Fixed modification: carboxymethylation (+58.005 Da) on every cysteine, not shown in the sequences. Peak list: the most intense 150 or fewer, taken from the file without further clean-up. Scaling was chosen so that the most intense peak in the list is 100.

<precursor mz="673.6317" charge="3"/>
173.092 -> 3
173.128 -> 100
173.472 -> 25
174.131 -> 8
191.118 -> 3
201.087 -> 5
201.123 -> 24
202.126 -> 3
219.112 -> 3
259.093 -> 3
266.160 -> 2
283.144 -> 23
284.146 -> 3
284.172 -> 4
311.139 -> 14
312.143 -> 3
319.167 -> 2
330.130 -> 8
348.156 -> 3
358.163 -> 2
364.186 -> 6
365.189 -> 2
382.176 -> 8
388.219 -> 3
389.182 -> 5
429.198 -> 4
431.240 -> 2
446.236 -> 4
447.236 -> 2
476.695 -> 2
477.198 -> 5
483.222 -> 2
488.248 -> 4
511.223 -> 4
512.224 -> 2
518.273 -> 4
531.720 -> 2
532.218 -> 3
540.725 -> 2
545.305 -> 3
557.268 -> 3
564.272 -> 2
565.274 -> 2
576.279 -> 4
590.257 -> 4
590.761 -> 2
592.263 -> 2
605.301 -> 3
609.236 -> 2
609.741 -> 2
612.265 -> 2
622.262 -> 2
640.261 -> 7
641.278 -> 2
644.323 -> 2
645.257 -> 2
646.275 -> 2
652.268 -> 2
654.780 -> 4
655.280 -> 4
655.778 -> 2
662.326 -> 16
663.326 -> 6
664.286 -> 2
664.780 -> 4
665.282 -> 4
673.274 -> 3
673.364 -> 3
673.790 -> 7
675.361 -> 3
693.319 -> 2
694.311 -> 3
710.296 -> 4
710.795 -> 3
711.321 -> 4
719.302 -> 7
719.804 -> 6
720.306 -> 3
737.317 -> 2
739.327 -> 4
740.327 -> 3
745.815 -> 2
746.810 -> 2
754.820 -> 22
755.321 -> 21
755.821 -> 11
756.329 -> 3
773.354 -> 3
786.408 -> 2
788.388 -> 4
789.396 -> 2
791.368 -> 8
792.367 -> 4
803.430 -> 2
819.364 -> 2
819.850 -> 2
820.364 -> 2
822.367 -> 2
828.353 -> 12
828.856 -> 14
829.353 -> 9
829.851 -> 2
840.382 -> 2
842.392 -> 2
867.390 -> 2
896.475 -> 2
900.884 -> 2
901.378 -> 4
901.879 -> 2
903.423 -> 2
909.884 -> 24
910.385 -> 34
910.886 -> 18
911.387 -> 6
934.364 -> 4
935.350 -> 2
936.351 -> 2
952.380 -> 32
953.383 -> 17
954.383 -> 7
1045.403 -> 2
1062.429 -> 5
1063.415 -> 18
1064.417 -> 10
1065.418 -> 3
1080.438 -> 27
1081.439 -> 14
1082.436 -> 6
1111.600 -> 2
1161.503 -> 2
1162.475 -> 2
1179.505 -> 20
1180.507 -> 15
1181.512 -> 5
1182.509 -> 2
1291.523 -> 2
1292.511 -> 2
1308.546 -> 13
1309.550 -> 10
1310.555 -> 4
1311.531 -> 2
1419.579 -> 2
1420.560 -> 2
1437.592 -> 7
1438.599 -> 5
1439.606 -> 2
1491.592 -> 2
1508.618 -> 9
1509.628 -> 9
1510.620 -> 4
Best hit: TVYFAEEVQCEGSSFHK (confidence 99%)
Formula: C89H127N21O31S; Precursor mass error: +0.3 ppm; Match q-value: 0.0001; Measured neutral mass: 2017.873 Da
Matched peaks: y2 (284.172), y3 (431.240), y4 (518.273), y5 (605.301), y6 (662.326), y7 (791.368), y8 (952.380), y8++ (476.695), y9 (1080.438), y9++ (540.725), y10 (1179.505), y10++ (590.257), y11 (1308.546), y11++ (654.780), y12 (1437.592), y12++ (719.302), y13 (1508.618), y13++ (754.820), y14++ (828.353), y15++ (909.884), b2 (201.123), b3 (364.186), b7 (840.382), y2-H2O (266.160), y7-H2O (773.354), y8-H2O (934.364), y8-NH3 (935.350), y9-H2O (1062.429), y9-NH3 (1063.415), y9-H2O++ (531.720), y10-H2O (1161.503), y10-NH3 (1162.475), y11-NH3 (1291.523), y12-H2O (1419.579), y12-NH3 (1420.560), y12-H2O++ (710.296), y13-NH3 (1491.592), y13-H2O++ (745.815), y15-H2O++ (900.884), y15-NH3++ (901.378), b6-H2O (693.319), b7-H2O (822.367), a2 (173.128), int(AE-CO) (173.092), int(FA-CO) (191.118), int(AE) (201.087), int(FA) (219.112), int(EE) (259.093), int(YF-CO) (283.144), int(YF) (311.139), int(AEE) (330.130), int(FAE) (348.156), int(EEV) (358.163), int(YFA) (382.176), int(AEEV) (429.198), int(FAEE) (477.198), a2 M+1 (174.131), b2 M+1 (202.126), int(YF-CO) M+1 (284.146), int(YF) M+1 (312.143), b3 M+1 (365.189), y10++ M+1 (590.761), y11++ M+1 (655.280), y11++ M+2 (655.778), y6 M+1 (663.326), y12-H2O++ M+1 (710.795), y12++ M+1 (719.804), y12++ M+2 (720.306), y13++ M+1 (755.321), y13++ M+2 (755.821), y13++ M+3 (756.329), y7 M+1 (792.367), y14++ M+1 (828.856), y14++ M+2 (829.353), y14++ M+3 (829.851), y15-NH3++ M+1 (901.879), y15++ M+1 (910.385), y15++ M+2 (910.886), y15++ M+3 (911.387), y8-NH3 M+1 (936.351), y8 M+1 (953.383), y8 M+2 (954.383), y9-NH3 M+1 (1064.417), y9-NH3 M+2 (1065.418), y9 M+1 (1081.439), y9 M+2 (1082.436), y10 M+1 (1180.507), y10 M+2 (1181.512), y10 M+3 (1182.509), y11 M+1 (1309.550), y11 M+2 (1310.555), y12 M+1 (1438.599), y12 M+2 (1439.606), y13 M+1 (1509.628), y13 M+2 (1510.620)

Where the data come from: The sample analysed here came from Sus scrofa. Proteolysis was carried out with trypsin. MS used: Orbitrap Fusion.